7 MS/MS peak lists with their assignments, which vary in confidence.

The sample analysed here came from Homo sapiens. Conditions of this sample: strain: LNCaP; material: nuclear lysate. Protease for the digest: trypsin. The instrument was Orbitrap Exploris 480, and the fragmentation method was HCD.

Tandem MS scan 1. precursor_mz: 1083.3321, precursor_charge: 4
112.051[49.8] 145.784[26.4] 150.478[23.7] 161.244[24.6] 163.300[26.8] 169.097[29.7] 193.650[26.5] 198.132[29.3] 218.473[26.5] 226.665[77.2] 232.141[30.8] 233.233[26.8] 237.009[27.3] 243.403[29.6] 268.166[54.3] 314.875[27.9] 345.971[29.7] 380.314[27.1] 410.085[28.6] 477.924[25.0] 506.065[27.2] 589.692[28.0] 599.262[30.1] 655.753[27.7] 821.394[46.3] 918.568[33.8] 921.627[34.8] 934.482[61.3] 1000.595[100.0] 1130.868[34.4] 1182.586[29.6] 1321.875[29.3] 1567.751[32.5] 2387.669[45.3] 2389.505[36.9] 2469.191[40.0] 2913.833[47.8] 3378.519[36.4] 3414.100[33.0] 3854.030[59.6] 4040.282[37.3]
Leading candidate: (tmtpro)-SAQDDIFTQAVNM(ox)AGLPAVSIPVALSNQGLPIGLQFIGR via the M+1 peak (less likely, 25%); or (tmtpro)-SAQDDIFTQAVN(deam)M(ox)AGLPAVSIPVALSNQGLPIGLQFIGR (less likely, 15%); or (tmtpro)-SAQDDIFTQAVNM(ox)AGLPAVSIPVALSN(deam)QGLPIGLQFIGR (less likely, 15%); or anything else (about even, 45%)
Fragment annotation (first sequence):
112.051[49.8](none) 145.784[26.4](none) 150.478[23.7](none) 161.244[24.6](none) 163.300[26.8](none) 169.097[29.7](none) 193.650[26.5](none) 198.132[29.3](none) 218.473[26.5](none) 226.665[77.2](none) 232.141[30.8](y2) 233.233[26.8](none) 237.009[27.3](none) 243.403[29.6](none) 268.166[54.3](none) 314.875[27.9](none) 345.971[29.7](none) 380.314[27.1](none) 410.085[28.6](none) 477.924[25.0](none) 506.065[27.2](none) 589.692[28.0](none) 599.262[30.1](none) 655.753[27.7](none) 821.394[46.3](b5) 918.568[33.8](none) 921.627[34.8](none) 934.482[61.3](b6) 1000.595[100.0](y9) 1130.868[34.4](none) 1182.586[29.6](b8) 1321.875[29.3](none) 1567.751[32.5](none) 2387.669[45.3](none) 2389.505[36.9](none) 2469.191[40.0](none) 2913.833[47.8](none) 3378.519[36.4](none) 3414.100[33.0](none) 3854.030[59.6](none) 4040.282[37.3](none)

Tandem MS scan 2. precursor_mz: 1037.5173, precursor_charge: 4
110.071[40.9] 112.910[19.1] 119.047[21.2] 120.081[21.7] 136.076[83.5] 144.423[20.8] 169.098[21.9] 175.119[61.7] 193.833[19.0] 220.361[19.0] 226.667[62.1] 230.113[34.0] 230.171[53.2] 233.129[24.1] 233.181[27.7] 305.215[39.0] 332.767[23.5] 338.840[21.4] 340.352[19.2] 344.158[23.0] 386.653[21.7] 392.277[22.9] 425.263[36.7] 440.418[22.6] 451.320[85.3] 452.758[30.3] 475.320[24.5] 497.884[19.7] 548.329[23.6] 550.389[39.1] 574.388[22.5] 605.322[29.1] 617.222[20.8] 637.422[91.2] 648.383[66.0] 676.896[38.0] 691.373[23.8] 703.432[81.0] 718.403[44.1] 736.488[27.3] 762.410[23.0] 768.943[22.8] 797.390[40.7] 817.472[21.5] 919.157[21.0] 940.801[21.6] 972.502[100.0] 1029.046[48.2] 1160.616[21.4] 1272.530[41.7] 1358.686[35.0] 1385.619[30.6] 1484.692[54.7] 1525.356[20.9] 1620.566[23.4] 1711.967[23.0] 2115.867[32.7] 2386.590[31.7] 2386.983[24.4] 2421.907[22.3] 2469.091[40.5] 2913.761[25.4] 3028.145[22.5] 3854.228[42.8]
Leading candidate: (tmtpro)-EAWATK(tmtpro)GPSYEDLYTQNVVINMDDQEDLHR via the M+1 peak (highly likely, 85%); or anything else (less likely, 15%)
Theoretical neutral mass: 4145.0297 Da
Fragment annotation:
110.071[40.9](immonium H) 112.910[19.1](none) 119.047[21.2](none) 120.081[21.7](none) 136.076[83.5](immonium Y) 144.423[20.8](none) 169.098[21.9](none) 175.119[61.7](y1) 193.833[19.0](none) 220.361[19.0](none) 226.667[62.1](none) 230.113[34.0](none) 230.171[53.2](none) 233.129[24.1](none) 233.181[27.7](none) 305.215[39.0](intact tag) 332.767[23.5](none) 338.840[21.4](none) 340.352[19.2](none) 344.158[23.0](int. TQN) 386.653[21.7](none) 392.277[22.9](none) 425.263[36.7](y3) 440.418[22.6](none) 451.320[85.3](none) 452.758[30.3](none) 475.320[24.5](none) 497.884[19.7](none) 548.329[23.6](none) 550.389[39.1](none) 574.388[22.5](none) 605.322[29.1](none) 617.222[20.8](none) 637.422[91.2](none) 648.383[66.0](b6^2) 676.896[38.0](b7^2) 691.373[23.8](b3) 703.432[81.0](none) 718.403[44.1](none) 736.488[27.3](none) 762.410[23.0](b4) 768.943[22.8](b9^2) 797.390[40.7](y6) 817.472[21.5](none) 919.157[21.0](none) 940.801[21.6](none) 972.502[100.0](b12^2) 1029.046[48.2](b13^2) 1160.616[21.4](none) 1272.530[41.7](y10) 1358.686[35.0](none) 1385.619[30.6](y11) 1484.692[54.7](y12) 1525.356[20.9](none) 1620.566[23.4](none) 1711.967[23.0](none) 2115.867[32.7](none) 2386.590[31.7](none) 2386.983[24.4](none) 2421.907[22.3](none) 2469.091[40.5](none) 2913.761[25.4](none) 3028.145[22.5](none) 3854.228[42.8](none)

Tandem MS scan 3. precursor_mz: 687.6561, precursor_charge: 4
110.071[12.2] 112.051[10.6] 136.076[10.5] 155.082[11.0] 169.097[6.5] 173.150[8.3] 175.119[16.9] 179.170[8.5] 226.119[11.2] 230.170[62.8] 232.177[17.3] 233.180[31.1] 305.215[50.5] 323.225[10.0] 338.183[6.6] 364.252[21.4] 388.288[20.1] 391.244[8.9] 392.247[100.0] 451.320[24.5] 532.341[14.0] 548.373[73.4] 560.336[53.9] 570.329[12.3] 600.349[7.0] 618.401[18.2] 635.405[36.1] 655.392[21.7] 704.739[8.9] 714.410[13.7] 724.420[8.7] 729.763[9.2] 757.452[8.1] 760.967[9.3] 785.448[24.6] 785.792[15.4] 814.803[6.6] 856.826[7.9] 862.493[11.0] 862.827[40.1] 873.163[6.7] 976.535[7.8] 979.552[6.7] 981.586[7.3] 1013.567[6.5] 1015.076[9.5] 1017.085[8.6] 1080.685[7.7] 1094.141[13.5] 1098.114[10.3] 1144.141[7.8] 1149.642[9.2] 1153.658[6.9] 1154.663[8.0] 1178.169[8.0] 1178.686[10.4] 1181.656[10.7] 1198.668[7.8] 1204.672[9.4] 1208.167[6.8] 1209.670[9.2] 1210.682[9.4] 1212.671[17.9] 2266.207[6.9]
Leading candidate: (tmtpro)-SPAPGAPTRSPSTPAK(tmtpro)SPK(tmtpro) via the M+1 peak (almost certain, 99%)
Theoretical neutral mass: 2745.5959 Da
Fragment annotation:
110.071[12.2](none) 112.051[10.6](none) 136.076[10.5](none) 155.082[11.0](int. PG) 169.097[6.5](int. PA) 173.150[8.3](none) 175.119[16.9](none) 179.170[8.5](none) 226.119[11.2](int. APG) 230.170[62.8](none) 232.177[17.3](none) 233.180[31.1](none) 305.215[50.5](intact tag) 323.225[10.0](none) 338.183[6.6](none) 364.252[21.4](a1) 388.288[20.1](none) 391.244[8.9](none) 392.247[100.0](b1) 451.320[24.5](y1) 532.341[14.0](a3) 548.373[73.4](y2) 560.336[53.9](b3) 570.329[12.3](b9^2) 600.349[7.0](none) 618.401[18.2](y6^2) 635.405[36.1](y3) 655.392[21.7](none) 704.739[8.9](b16^3) 714.410[13.7](b5) 724.420[8.7](none) 729.763[9.2](y16^3) 757.452[8.1](a6) 760.967[9.3](y9^2) 785.448[24.6](b6) 785.792[15.4](y18^3) 814.803[6.6](none) 856.826[7.9](none) 862.493[11.0](none) 862.827[40.1](none) 873.163[6.7](none) 976.535[7.8](none) 979.552[6.7](none) 981.586[7.3](y13^2) 1013.567[6.5](none) 1015.076[9.5](none) 1017.085[8.6](none) 1080.685[7.7](none) 1094.141[13.5](y16^2) 1098.114[10.3](none) 1144.141[7.8](none) 1149.642[9.2](none) 1153.658[6.9](none) 1154.663[8.0](none) 1178.169[8.0](none) 1178.686[10.4](none) 1181.656[10.7](none) 1198.668[7.8](none) 1204.672[9.4](none) 1208.167[6.8](none) 1209.670[9.2](none) 1210.682[9.4](none) 1212.671[17.9](none) 2266.207[6.9](none)

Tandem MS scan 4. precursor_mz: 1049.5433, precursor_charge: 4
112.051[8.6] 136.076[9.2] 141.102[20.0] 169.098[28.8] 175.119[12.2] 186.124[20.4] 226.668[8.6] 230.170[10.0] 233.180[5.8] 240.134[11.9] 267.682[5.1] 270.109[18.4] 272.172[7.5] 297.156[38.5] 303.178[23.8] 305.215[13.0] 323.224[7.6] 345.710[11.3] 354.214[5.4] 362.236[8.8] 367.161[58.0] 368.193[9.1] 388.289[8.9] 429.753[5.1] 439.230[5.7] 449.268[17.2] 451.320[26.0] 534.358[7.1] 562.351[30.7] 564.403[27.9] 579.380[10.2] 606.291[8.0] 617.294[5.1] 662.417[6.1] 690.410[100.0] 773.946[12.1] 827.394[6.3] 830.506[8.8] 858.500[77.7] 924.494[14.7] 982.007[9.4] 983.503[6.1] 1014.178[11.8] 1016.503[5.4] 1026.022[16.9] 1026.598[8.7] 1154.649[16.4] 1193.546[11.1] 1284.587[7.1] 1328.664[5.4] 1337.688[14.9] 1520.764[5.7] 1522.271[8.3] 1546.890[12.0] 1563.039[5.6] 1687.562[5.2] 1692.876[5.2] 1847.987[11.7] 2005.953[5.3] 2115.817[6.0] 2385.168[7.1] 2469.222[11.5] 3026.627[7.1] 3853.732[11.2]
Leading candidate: (tmtpro)-GSLQPAPAQPPGDPAAQASVSN(deam)GEDAGGGAGRELVDLK(tmtpro) via the M+1 peak (highly likely, 90%)
Theoretical neutral mass: 4193.1486 Da
Fragment annotation:
112.051[8.6](none) 136.076[9.2](none) 141.102[20.0](int. PA-CO) 169.098[28.8](int. PA) 175.119[12.2](none) 186.124[20.4](none) 226.668[8.6](none) 230.170[10.0](none) 233.180[5.8](none) 240.134[11.9](int. APA) 267.682[5.1](none) 270.109[18.4](int. PGD) 272.172[7.5](none) 297.156[38.5](int. QPA) 303.178[23.8](none) 305.215[13.0](intact tag) 323.224[7.6](none) 345.710[11.3](none) 354.214[5.4](none) 362.236[8.8](b1) 367.161[58.0](int. PPGD) 368.193[9.1](int. APAQ) 388.289[8.9](none) 429.753[5.1](none) 439.230[5.7](int. PAAQA) 449.268[17.2](b2) 451.320[26.0](y1) 534.358[7.1](a3) 562.351[30.7](b3) 564.403[27.9](y2) 579.380[10.2](none) 606.291[8.0](none) 617.294[5.1](none) 662.417[6.1](a4) 690.410[100.0](b4) 773.946[12.1](y13^2) 827.394[6.3](none) 830.506[8.8](a6) 858.500[77.7](b6) 924.494[14.7](y16^2) 982.007[9.4](y17^2) 983.503[6.1](none) 1014.178[11.8](y29^3) 1016.503[5.4](none) 1026.022[16.9](none) 1026.598[8.7](b8) 1154.649[16.4](b9) 1193.546[11.1](none) 1284.587[7.1](none) 1328.664[5.4](none) 1337.688[14.9](y25^2) 1520.764[5.7](y29^2) 1522.271[8.3](none) 1546.890[12.0](y13) 1563.039[5.6](none) 1687.562[5.2](none) 1692.876[5.2](none) 1847.987[11.7](y16) 2005.953[5.3](none) 2115.817[6.0](none) 2385.168[7.1](none) 2469.222[11.5](none) 3026.627[7.1](none) 3853.732[11.2](none)

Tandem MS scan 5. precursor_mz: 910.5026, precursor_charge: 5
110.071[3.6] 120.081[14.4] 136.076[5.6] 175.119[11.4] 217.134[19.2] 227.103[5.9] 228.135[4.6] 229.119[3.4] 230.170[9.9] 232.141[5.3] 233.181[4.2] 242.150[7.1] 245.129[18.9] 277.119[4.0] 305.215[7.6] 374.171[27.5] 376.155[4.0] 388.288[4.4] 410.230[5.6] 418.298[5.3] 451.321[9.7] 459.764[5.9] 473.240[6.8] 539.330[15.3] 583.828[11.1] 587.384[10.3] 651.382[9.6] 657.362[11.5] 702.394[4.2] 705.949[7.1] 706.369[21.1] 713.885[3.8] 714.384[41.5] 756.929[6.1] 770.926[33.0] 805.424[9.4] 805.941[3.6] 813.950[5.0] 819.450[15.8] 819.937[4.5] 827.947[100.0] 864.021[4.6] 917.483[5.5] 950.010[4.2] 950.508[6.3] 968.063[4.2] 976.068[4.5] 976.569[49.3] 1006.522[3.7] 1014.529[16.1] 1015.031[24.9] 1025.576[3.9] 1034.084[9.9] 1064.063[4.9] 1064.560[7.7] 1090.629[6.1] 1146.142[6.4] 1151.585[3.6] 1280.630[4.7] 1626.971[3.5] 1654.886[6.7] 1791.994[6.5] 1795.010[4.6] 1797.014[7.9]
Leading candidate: (tmtpro)-LTRPGSSYFNLNPFEVLQIDPEVTDEEIK(tmtpro)K(tmtpro)R via the M+1 peak (highly likely, 90%); or (tmtpro)-LTRPGSSYFNLNPFEVLQ(deam)IDPEVTDEEIK(tmtpro)K(tmtpro)R (less likely, 5%)
Theoretical neutral mass: 4546.4893 Da
Fragment annotation (first sequence):
110.071[3.6](none) 120.081[14.4](immonium F) 136.076[5.6](immonium Y) 175.119[11.4](y1) 217.134[19.2](int. PF-CO) 227.103[5.9](int. PE) 228.135[4.6](int. NL) 229.119[3.4](int. EV) 230.170[9.9](none) 232.141[5.3](none) 233.181[4.2](none) 242.150[7.1](int. LQ) 245.129[18.9](int. PF) 277.119[4.0](int. FE) 305.215[7.6](intact tag) 374.171[27.5](int. PFE) 376.155[4.0](none) 388.288[4.4](none) 410.230[5.6](none) 418.298[5.3](b1) 451.321[9.7](none) 459.764[5.9](none) 473.240[6.8](int. PFEV) 539.330[15.3](none) 583.828[11.1](b8^2) 587.384[10.3](none) 651.382[9.6](y11^3) 657.362[11.5](b9^2) 702.394[4.2](none) 705.949[7.1](y6^2) 706.369[21.1](none) 713.885[3.8](none) 714.384[41.5](b10^2) 756.929[6.1](none) 770.926[33.0](b11^2) 805.424[9.4](none) 805.941[3.6](none) 813.950[5.0](none) 819.450[15.8](none) 819.937[4.5](none) 827.947[100.0](b12^2) 864.021[4.6](none) 917.483[5.5](none) 950.010[4.2](b14^2) 950.508[6.3](b14^2 M+1) 968.063[4.2](y11-NH3^2) 976.068[4.5](none) 976.569[49.3](y11^2) 1006.522[3.7](none) 1014.529[16.1](b15^2) 1015.031[24.9](b15^2 M+1) 1025.576[3.9](y12-NH3^2) 1034.084[9.9](y12^2) 1064.063[4.9](b16^2) 1064.560[7.7](b16^2 M+1) 1090.629[6.1](y13^2) 1146.142[6.4](y14-NH3^2) 1151.585[3.6](none) 1280.630[4.7](none) 1626.971[3.5](y8) 1654.886[6.7](b12) 1791.994[6.5](none) 1795.010[4.6](none) 1797.014[7.9](none)

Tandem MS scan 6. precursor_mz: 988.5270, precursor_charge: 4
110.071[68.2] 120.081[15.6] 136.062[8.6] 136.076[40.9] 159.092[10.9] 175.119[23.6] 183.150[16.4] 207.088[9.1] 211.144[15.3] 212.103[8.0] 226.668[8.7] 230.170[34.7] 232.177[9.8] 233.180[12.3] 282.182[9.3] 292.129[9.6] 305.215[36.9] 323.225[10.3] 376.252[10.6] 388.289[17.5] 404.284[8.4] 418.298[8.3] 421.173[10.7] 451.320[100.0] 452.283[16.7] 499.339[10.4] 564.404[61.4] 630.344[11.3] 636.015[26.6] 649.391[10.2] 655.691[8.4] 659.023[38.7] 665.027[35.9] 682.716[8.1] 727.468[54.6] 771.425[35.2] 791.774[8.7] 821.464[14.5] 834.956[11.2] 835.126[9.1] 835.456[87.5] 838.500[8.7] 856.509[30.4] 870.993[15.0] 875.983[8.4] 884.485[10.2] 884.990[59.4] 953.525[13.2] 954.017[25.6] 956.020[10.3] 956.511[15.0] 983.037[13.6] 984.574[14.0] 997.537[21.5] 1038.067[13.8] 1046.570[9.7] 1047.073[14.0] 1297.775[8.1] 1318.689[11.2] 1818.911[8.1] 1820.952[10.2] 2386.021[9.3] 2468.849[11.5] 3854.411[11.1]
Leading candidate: (tmtpro)-FLK(tmtpro)GQDEDQVHSVPIAQMGNYQEYLK(tmtpro) via the M+1 peak (highly likely, 95%)
Theoretical neutral mass: 3949.0866 Da
Fragment annotation:
110.071[68.2](immonium H) 120.081[15.6](immonium F) 136.062[8.6](none) 136.076[40.9](immonium Y) 159.092[10.9](none) 175.119[23.6](none) 183.150[16.4](int. PI-CO) 207.088[9.1](none) 211.144[15.3](int. PI) 212.103[8.0](none) 226.668[8.7](none) 230.170[34.7](none) 232.177[9.8](none) 233.180[12.3](none) 282.182[9.3](int. PIA) 292.129[9.6](int. YQ) 305.215[36.9](intact tag) 323.225[10.3](none) 376.252[10.6](none) 388.289[17.5](none) 404.284[8.4](none) 418.298[8.3](none) 421.173[10.7](int. YQE) 451.320[100.0](y1) 452.283[16.7](b1) 499.339[10.4](b3^2) 564.404[61.4](y2) 630.344[11.3](none) 636.015[26.6](b11^3) 649.391[10.2](b6^2) 655.691[8.4](none) 659.023[38.7](none) 665.027[35.9](b12^3) 682.716[8.1](none) 727.468[54.6](y3) 771.425[35.2](b8^2) 791.774[8.7](b16^3) 821.464[14.5](none) 834.956[11.2](none) 835.126[9.1](none) 835.456[87.5](b9^2) 838.500[8.7](y4-H2O) 856.509[30.4](y4) 870.993[15.0](none) 875.983[8.4](b10-H2O^2) 884.485[10.2](none) 884.990[59.4](b10^2) 953.525[13.2](b11^2) 954.017[25.6](none) 956.020[10.3](none) 956.511[15.0](none) 983.037[13.6](none) 984.574[14.0](y5) 997.537[21.5](none) 1038.067[13.8](none) 1046.570[9.7](b13^2) 1047.073[14.0](b13^2 M+1) 1297.775[8.1](b6) 1318.689[11.2](y8) 1818.911[8.1](none) 1820.952[10.2](none) 2386.021[9.3](none) 2468.849[11.5](none) 3854.411[11.1](none)

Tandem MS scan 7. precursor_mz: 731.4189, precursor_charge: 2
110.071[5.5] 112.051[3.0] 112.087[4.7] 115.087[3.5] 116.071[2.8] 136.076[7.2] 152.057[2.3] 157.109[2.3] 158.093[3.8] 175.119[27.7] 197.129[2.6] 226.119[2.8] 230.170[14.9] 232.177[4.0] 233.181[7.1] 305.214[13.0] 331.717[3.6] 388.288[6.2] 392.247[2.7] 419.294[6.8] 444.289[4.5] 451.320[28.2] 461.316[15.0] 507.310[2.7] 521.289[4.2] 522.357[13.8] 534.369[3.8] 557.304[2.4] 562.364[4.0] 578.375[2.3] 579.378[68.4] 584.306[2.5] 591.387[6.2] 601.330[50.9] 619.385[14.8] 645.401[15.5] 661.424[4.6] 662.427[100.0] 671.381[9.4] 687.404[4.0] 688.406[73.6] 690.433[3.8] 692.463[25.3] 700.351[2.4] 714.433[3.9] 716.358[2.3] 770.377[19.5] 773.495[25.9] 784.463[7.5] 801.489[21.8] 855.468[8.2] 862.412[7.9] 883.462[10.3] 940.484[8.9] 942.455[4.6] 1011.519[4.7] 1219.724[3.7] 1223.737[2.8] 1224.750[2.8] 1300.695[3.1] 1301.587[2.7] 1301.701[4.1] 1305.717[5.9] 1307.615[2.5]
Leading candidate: (tmtpro)-RTGC(triox)IGAK(tmtpro) (highly likely, 90%)
Theoretical neutral mass: 1460.8266 Da
Fragment annotation:
110.071[5.5](none) 112.051[3.0](none) 112.087[4.7](immonium R-NH3) 115.087[3.5](none) 116.071[2.8](none) 136.076[7.2](none) 152.057[2.3](none) 157.109[2.3](none) 158.093[3.8](none) 175.119[27.7](none) 197.129[2.6](none) 226.119[2.8](none) 230.170[14.9](none) 232.177[4.0](none) 233.181[7.1](none) 305.214[13.0](intact tag) 331.717[3.6](none) 388.288[6.2](none) 392.247[2.7](none) 419.294[6.8](none) 444.289[4.5](none) 451.320[28.2](y1) 461.316[15.0](b1) 507.310[2.7](none) 521.289[4.2](none) 522.357[13.8](y2) 534.369[3.8](a2) 557.304[2.4](none) 562.364[4.0](b2) 578.375[2.3](none) 579.378[68.4](y3) 584.306[2.5](none) 591.387[6.2](a3) 601.330[50.9](none) 619.385[14.8](b3) 645.401[15.5](none) 661.424[4.6](none) 662.427[100.0](none) 671.381[9.4](none) 687.404[4.0](none) 688.406[73.6](none) 690.433[3.8](none) 692.463[25.3](y4) 700.351[2.4](none) 714.433[3.9](none) 716.358[2.3](none) 770.377[19.5](b4) 773.495[25.9](none) 784.463[7.5](none) 801.489[21.8](none) 855.468[8.2](a5) 862.412[7.9](none) 883.462[10.3](b5) 940.484[8.9](b6) 942.455[4.6](none) 1011.519[4.7](b7) 1219.724[3.7](none) 1223.737[2.8](none) 1224.750[2.8](none) 1300.695[3.1](none) 1301.587[2.7](none) 1301.701[4.1](none) 1305.717[5.9](none) 1307.615[2.5](none)